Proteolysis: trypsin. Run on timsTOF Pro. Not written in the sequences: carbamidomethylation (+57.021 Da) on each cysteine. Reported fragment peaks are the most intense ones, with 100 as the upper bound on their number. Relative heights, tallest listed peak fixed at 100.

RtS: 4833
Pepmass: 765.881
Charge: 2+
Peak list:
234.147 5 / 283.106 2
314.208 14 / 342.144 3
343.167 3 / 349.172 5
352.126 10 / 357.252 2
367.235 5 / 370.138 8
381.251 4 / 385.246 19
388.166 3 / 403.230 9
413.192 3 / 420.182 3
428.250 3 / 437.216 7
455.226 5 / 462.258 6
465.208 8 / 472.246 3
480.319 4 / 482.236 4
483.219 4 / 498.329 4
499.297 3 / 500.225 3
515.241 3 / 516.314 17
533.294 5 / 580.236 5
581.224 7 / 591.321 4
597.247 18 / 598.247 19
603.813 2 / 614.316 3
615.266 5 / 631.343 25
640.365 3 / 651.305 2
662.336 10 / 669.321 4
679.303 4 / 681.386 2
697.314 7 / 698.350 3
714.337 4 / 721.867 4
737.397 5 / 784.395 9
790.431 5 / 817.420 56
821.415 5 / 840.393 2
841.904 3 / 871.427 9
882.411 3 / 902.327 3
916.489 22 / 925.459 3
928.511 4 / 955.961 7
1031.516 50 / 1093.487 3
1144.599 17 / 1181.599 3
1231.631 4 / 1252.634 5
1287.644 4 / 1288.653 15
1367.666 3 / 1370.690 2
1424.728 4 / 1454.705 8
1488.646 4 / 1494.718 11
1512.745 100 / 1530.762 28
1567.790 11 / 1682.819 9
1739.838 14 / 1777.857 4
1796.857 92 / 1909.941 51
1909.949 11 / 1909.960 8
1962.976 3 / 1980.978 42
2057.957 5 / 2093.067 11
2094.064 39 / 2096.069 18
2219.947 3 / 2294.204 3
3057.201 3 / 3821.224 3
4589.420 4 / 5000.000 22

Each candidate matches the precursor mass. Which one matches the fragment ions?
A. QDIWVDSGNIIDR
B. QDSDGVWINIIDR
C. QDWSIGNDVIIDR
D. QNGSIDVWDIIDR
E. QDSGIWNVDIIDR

D
Looking at matched b and y ions, we get 3 for A, 3 for B, 3 for C, 10 for D and 4 for E.

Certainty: 99%
Assigned peaks:
283.106 b3-NH3
370.138 b4-NH3
403.230 y3
482.236 b5-H2O
483.219 b5-NH3
516.314 y4
598.247 b6-NH3
614.316 y5-NH3
631.343 y5
697.314 b7-NH3
714.337 b7
817.420 y6
882.411 b8-H2O
916.489 y7
1031.516 y8
1144.599 y9
1231.631 y10
1288.653 y11
1530.762 prec
Probably co-isolated: TVLAIGGDLSDADYIKEAIDSK, charge 3, m/z 765.40; its peaks: y2 234.147, b3 314.208, y3 349.172, b4 385.246, y4 462.258, b5 498.329, y5 533.294, y6 662.336, y7 790.431, y10 1181.599, y11 1252.634, y12 1367.666, y13 1454.705, y14 1567.790, y15 1682.819, y16 1739.838, y17 1796.857, y18 1909.941, y19 1980.978, y20 2094.064